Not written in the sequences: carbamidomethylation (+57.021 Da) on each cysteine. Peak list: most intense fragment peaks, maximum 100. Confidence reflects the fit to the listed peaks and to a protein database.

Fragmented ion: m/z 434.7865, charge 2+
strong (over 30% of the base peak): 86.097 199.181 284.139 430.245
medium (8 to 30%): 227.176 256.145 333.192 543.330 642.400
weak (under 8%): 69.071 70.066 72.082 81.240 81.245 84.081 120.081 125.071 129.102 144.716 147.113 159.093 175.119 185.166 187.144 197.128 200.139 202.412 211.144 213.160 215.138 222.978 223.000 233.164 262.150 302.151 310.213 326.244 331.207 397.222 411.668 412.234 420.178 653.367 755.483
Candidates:
1) LIVIPWK (confidence 99%)
Modified residues: none | Chemical formula: C45H73N9O8 | Explained intensity: 92% | Cleavages seen: 6 of 6 | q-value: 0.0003 | Precursor neutral mass: 867.558 Da | Order not fixed by the main ion series: none
Peak identities: 147.11 y1, 333.19 y2, 430.25 y3, 543.33 y4, 642.40 y5, 755.48 y6, 227.18 b2, 326.24 b3, 129.10 y1-H2O, 412.23 y3-H2O, 199.18 a2, 185.17 int. IV-CO, 211.14 int. IP, 213.16 int. IV, 256.15 int. PW-CO, 284.14 int. PW, 310.21 int. VIP, 397.22 int. IPW, 70.07 imm P, 72.08 imm V, 84.08 imm K-NH3, 86.10 imm L/I, 159.09 imm W

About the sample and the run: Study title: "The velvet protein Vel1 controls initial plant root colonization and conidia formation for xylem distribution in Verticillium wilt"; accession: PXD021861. Sample source (organism): Verticillium dahliae JR2. Sample details: strain: JR2; material: mycelium; medium: potato dextrose medium; time: 72 h growth; extract: GFP-Trap affinity pull-down. Digestion of the proteins employed trypsin. Acquisition was done on Q Exactive HF. These are deconvoluted peaks, so an ion of higher charge, the precursor included, can appear at its 1+ m/z.